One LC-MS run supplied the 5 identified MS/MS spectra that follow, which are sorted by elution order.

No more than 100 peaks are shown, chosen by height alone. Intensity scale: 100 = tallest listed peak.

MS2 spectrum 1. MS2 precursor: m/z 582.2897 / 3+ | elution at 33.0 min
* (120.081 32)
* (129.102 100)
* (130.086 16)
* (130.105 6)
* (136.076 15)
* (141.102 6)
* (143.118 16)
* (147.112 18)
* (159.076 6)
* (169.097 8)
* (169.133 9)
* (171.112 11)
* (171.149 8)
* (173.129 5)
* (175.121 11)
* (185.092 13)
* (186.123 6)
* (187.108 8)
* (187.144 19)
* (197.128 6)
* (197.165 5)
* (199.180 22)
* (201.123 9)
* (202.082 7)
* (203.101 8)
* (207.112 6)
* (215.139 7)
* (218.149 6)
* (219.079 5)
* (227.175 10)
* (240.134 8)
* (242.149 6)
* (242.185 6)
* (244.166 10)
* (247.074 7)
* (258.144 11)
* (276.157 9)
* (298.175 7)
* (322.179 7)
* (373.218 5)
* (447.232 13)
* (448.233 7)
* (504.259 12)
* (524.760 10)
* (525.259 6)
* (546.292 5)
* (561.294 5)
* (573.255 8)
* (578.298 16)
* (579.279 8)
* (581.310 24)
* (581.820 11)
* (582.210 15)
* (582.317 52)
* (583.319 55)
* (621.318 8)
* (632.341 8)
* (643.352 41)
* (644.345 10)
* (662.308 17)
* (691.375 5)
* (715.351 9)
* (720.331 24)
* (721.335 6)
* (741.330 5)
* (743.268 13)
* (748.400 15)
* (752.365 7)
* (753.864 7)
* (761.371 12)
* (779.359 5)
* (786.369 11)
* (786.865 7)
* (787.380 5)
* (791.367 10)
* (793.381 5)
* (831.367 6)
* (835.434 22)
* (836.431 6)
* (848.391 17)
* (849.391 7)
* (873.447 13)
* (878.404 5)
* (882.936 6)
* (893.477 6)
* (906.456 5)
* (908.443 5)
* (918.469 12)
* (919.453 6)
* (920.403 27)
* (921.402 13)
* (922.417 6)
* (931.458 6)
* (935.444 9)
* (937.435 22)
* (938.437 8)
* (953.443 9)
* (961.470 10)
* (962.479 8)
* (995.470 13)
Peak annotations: 175.121 [y1 +R], 447.232 [y4 +SAN], 643.352 [y6 +PV], 322.179 [y6(2+)], 187.108 [b2 +SV], 258.144 [b3 +A], 752.365 [b9], 953.443 [b12 +GSG], 169.097 [b2-H2O], 240.134 [b3-H2O], 878.404 [b11-H2O], 120.081 [Imm-F], 448.233 [y4 13C]
Peptide: SVAHSGGGVGSGFPVSANR picked at isotope +2
Posterior probability: 99%
Modified residues: none; Taxon: Nasonia vitripennis; Precursor neutral mass: 1743.847 Da (M+2 peak)

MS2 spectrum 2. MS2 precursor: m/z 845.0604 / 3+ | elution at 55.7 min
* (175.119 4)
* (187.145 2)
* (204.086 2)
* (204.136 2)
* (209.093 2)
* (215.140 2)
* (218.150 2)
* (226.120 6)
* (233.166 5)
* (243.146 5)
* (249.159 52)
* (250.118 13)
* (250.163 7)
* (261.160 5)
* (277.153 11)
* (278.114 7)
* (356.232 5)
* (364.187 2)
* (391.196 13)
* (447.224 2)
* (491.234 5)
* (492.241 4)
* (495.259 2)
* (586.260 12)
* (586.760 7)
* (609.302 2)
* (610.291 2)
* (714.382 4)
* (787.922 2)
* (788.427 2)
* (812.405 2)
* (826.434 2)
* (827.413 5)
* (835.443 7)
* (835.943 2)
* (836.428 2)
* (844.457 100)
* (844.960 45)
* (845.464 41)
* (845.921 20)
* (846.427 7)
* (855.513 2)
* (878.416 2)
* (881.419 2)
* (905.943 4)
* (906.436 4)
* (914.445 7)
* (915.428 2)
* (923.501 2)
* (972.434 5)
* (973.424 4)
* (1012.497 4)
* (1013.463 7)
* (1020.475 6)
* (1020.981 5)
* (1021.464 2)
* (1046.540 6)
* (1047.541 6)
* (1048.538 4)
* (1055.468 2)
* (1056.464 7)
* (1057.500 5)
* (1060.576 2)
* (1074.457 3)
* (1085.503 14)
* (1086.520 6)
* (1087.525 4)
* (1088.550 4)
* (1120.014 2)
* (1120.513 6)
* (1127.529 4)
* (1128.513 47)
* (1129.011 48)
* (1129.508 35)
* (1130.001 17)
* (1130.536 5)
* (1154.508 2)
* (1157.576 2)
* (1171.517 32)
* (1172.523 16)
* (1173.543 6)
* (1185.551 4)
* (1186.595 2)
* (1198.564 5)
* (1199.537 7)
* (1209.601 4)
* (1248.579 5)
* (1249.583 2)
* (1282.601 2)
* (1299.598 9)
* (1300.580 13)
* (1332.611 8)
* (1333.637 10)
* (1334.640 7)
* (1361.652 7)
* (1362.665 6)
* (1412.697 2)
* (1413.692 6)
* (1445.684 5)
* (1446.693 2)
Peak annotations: 218.150 [y2 +AK], 495.259 [y4 +NY], 914.445 [y7 +YQQ], 1074.457 [y8 +C[+57.0215]], 1171.517 [y9 +P], 586.260 [y9(2+)], 905.943 [y14(2+)], 1020.475 [y16(2+) +ND], 1128.513 [y18(2+) +SE], 277.153 [b2 +YI], 364.187 [b3 +S], 878.416 [b7], 1088.550 [b9 +PL], 1248.579 [b10 +C[+57.0215]], 1361.652 [b11 +L], 1154.508 [y9-NH3], 1120.014 [y18-NH3(2+)], 249.159 [a2], 250.118 [internal NY-CO], 278.114 [internal NY], 250.163 [a2 13C], 586.760 [y9(2+) 13C], 1020.981 [y16(2+) 13C], 1120.513 [y18-NH3(2+) 13C], 1129.011 [y18(2+) 13C], 1129.508 [y18(2+) 13C2], 1130.001 [y18(2+) 13C3], 1172.523 [y9 13C], 1249.583 [b10 13C], 1362.665 [b11 13C]
Peptide: YISENDRPLC[+57.0215]LPC[+57.0215]YQQNYAK picked at isotope +1
Posterior probability: 99%
Modified residues: carbamidomethylation on C10 and carbamidomethylation on C13; Taxon: Nasonia vitripennis; Precursor neutral mass: 2532.159 Da (M+1 peak)

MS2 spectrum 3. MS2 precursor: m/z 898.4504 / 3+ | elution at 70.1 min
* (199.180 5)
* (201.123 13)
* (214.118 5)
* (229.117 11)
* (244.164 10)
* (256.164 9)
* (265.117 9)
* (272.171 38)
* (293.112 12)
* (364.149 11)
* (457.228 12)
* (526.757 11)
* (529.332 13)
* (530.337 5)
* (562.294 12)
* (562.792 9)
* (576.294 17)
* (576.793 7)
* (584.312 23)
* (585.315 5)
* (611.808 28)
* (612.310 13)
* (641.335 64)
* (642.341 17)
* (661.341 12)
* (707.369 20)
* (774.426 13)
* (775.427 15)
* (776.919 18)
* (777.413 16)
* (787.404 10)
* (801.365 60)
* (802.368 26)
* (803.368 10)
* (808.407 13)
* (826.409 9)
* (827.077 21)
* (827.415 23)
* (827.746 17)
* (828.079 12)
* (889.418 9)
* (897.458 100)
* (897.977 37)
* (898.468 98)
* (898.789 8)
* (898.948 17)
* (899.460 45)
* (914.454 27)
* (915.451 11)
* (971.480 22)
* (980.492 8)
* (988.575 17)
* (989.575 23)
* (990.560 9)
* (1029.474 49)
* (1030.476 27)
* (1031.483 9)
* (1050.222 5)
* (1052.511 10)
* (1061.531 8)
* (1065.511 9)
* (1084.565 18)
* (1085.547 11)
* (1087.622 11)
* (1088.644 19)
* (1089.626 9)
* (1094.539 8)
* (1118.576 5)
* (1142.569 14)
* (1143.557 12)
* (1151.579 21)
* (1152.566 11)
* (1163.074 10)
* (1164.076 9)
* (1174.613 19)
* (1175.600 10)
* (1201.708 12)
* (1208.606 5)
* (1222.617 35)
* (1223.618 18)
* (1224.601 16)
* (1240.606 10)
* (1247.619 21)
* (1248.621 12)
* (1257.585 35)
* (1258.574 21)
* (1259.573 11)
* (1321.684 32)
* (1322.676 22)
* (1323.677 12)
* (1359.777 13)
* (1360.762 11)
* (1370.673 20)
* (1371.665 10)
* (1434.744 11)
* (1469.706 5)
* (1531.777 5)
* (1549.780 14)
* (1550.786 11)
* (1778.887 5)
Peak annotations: 272.171 [y2 +PR], 584.312 [y5 +PSQ], 641.335 [y6 +G], 801.365 [y7 +C[+57.0215]], 914.454 [y8 +I], 1029.474 [y9 +D], 1142.569 [y10 +I], 1257.585 [y11 +D], 1370.673 [y12 +L], 1061.531 [y19(2+)], 1118.576 [y20(2+) +N], 256.164 [b3 +ALA], 1052.511 [b10], 526.757 [b10(2+)], 1151.579 [b11 +V], 576.294 [b11(2+)], 1222.617 [b12 +A], 611.808 [b12(2+)], 1321.684 [b13 +V], 661.341 [b13(2+)], 1434.744 [b14 +L], 1549.780 [b15 +D], 1531.777 [b15-H2O], 1094.539 [b21-NH3(2+)], 201.123 [internal LD-CO], 214.118 [internal NV], 229.117 [internal LD], 457.228 [internal LDID], 576.793 [b11(2+) 13C], 585.315 [y5 13C], 612.310 [b12(2+) 13C], 642.341 [y6 13C], 802.368 [y7 13C], 803.368 [y7 13C2], 915.451 [y8 13C], 1030.476 [y9 13C], 1031.483 [y9 13C2], 1223.618 [b12 13C], 1322.676 [b13 13C], 1323.677 [b13 13C2], 1371.665 [y12 13C], 1550.786 [b15 13C]
Peptide: ALAAENPDRNVAVLDIDIC[+57.0215]GPSQPR picked at isotope +2
Posterior probability: 90%
Modified residues: carbamidomethylation on C19; Taxon: Nasonia vitripennis; Precursor neutral mass: 2692.329 Da (M+2 peak)

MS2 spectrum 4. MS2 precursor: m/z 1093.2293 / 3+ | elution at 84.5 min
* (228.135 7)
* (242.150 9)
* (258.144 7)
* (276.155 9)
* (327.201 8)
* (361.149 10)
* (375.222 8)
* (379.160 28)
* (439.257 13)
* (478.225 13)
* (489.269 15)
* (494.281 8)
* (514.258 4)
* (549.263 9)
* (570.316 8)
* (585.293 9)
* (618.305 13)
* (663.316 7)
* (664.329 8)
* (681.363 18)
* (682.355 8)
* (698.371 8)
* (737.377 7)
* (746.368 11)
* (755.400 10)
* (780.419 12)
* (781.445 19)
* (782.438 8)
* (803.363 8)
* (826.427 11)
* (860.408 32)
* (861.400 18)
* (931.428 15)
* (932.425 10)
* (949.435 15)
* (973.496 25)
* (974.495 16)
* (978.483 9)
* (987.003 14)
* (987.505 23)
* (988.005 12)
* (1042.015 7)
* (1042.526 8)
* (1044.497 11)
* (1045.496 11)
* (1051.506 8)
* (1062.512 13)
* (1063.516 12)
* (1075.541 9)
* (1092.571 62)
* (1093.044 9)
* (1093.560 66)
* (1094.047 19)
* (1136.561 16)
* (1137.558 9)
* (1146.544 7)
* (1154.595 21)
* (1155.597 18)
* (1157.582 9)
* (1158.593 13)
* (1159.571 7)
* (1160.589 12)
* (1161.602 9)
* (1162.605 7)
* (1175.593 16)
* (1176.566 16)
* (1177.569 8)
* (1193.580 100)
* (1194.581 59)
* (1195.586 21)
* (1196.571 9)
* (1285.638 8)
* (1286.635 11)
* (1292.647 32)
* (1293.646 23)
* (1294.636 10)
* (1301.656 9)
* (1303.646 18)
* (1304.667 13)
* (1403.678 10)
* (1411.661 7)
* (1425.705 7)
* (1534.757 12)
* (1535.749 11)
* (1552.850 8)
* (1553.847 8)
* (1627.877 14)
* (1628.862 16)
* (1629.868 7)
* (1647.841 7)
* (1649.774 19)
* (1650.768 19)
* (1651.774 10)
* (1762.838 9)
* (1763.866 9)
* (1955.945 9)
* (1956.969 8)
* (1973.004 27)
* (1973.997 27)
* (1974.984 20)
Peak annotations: 276.155 [y2 +EK], 375.222 [y3 +V], 489.269 [y4 +N], 618.305 [y5 +E], 746.368 [y6 +Q], 860.408 [y7 +N], 973.496 [y8 +L], 1136.561 [y9 +Y], 1193.580 [y10 +G], 1292.647 [y11 +V], 1534.757 [y13 +NQ], 1649.774 [y14 +D], 1762.838 [y15 +L], 1973.004 [y17 +PL], 987.003 [y17(2+)], 379.160 [b3 +NTY], 478.225 [b4 +V], 549.263 [b5 +A], 663.316 [b7 +GG], 949.435 [b11], 1062.512 [b12 +L], 1175.593 [b13 +L], 1303.646 [b14 +Q], 258.144 [y2-H2O], 1176.566 [y10-NH3], 1403.678 [y12-NH3], 1955.945 [y17-NH3], 978.483 [y17-NH3(2+)], 1042.015 [y18-H2O(2+)], 361.149 [b3-H2O], 803.363 [b9-H2O], 931.428 [b11-H2O], 1044.497 [b12-H2O], 1157.582 [b13-H2O], 1158.593 [b13-NH3], 1285.638 [b14-H2O], 1286.635 [b14-NH3], 228.135 [internal QV], 242.150 [internal LQ], 439.257 [internal PLLD], 932.425 [b11-H2O 13C], 974.495 [y8 13C], 987.505 [y17(2+) 13C], 988.005 [y17(2+) 13C2], 1042.526 [y18-H2O(2+) 13C], 1045.496 [b12-H2O 13C], 1063.516 [b12 13C], 1137.558 [y9 13C], 1177.569 [y10-NH3 13C], 1194.581 [y10 13C], 1195.586 [y10 13C2], 1293.646 [y11 13C], 1535.749 [y13 13C], 1650.768 [y14 13C], 1651.774 [y14 13C2], 1973.997 [y17 13C], 1974.984 [y17 13C2]
Peptide: NTYVAGGSAGALLQPLLDNQVGYLNQENVEK picked at isotope +2
Posterior probability: 99%
Modified residues: none; Taxon: Nasonia vitripennis; Precursor neutral mass: 3276.666 Da (M+2 peak)

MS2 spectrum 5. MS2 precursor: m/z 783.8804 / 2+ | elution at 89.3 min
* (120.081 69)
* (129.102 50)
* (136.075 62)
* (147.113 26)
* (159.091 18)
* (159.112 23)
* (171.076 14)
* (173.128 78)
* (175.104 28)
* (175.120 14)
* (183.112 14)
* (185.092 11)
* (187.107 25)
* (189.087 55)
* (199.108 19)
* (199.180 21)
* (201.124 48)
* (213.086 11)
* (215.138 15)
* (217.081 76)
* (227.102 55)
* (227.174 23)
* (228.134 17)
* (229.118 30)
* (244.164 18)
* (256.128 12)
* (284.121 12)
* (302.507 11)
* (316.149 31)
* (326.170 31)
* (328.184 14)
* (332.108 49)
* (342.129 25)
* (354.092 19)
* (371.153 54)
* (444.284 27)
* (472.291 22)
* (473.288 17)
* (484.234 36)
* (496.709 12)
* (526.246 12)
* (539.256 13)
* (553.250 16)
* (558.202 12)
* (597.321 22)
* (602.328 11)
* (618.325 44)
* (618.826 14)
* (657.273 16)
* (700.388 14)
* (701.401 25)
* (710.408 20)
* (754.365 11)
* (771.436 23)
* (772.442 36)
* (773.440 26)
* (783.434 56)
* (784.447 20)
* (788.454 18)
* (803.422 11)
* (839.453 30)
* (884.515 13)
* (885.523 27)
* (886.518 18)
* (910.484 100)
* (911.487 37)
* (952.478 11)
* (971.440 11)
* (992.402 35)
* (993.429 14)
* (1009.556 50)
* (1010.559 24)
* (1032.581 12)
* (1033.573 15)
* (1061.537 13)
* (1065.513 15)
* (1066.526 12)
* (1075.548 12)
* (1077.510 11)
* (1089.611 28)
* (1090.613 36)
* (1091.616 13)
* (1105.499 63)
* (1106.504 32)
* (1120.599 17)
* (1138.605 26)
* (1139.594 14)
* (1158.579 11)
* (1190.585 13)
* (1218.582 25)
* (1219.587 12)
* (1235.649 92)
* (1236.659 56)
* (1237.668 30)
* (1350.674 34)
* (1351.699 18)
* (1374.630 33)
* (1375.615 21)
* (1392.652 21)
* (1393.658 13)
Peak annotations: 175.104 [y2 +VG], 839.453 [y8], 910.484 [y9 +A], 1009.556 [y10 +V], 1138.605 [y11 +E], 1235.649 [y12 +P], 1350.674 [y13 +D], 217.081 [b2 +SE], 332.108 [b3 +D], 558.202 [b5 +PE], 657.273 [b6 +V], 992.402 [b9 +AE[+21.9819]L], 1105.499 [b10 +I], 1218.582 [b11 +I], 1392.652 [b13 +SS], 1374.630 [b13-H2O], 189.087 [a2], 1077.510 [a10], 1190.585 [a11], 326.170 [internal PEV], 342.129 [internal EDP], 911.487 [y9 13C], 1010.559 [y10 13C], 1106.504 [b10 13C], 1219.587 [b11 13C], 1236.659 [y12 13C], 1237.668 [y12 13C2], 1393.658 [b13 13C]
Peptide: SEDPEVAELIISSVG plus a sodium ion in place of a proton (+21.982 Da), site not determined
Posterior probability: 90%
Taxon: Nasonia vitripennis; Precursor neutral mass: 1565.746 Da

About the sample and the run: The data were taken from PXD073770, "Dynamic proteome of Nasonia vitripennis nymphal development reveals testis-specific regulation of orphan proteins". The sample was taken from Nasonia vitripennis. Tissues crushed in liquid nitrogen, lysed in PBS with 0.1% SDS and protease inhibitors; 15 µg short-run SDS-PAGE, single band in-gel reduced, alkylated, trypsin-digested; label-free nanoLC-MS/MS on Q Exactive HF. Proteins were cut into peptides with trypsin. The instrument used was Q Exactive HF.